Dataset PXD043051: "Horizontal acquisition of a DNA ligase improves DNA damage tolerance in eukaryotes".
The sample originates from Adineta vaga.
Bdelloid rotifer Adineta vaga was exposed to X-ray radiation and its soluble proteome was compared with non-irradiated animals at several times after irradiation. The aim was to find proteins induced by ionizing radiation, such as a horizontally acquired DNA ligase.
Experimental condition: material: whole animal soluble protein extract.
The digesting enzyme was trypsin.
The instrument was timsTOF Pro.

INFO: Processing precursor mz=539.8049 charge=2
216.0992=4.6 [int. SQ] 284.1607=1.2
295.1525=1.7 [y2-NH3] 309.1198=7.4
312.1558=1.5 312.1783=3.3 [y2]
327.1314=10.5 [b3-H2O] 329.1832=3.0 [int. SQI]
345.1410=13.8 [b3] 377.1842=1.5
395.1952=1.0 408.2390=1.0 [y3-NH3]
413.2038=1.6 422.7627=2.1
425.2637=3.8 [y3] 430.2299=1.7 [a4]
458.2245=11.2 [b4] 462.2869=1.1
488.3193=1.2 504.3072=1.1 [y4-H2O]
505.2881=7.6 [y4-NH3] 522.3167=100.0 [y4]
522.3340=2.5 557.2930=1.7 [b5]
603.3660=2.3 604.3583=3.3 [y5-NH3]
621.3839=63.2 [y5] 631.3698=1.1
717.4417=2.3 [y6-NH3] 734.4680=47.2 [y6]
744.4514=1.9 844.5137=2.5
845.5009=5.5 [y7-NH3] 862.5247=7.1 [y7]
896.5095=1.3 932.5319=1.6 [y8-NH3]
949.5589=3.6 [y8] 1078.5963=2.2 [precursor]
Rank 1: (+42.01)-SSQIVPIHR, probability 0.99
Chemical formula: C47H79N15O14
Error: +2.0 ppm
Bonds covered: 7 of 8
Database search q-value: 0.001
Measured neutral mass: 1077.595 Da
Order taken from the database: H8-R9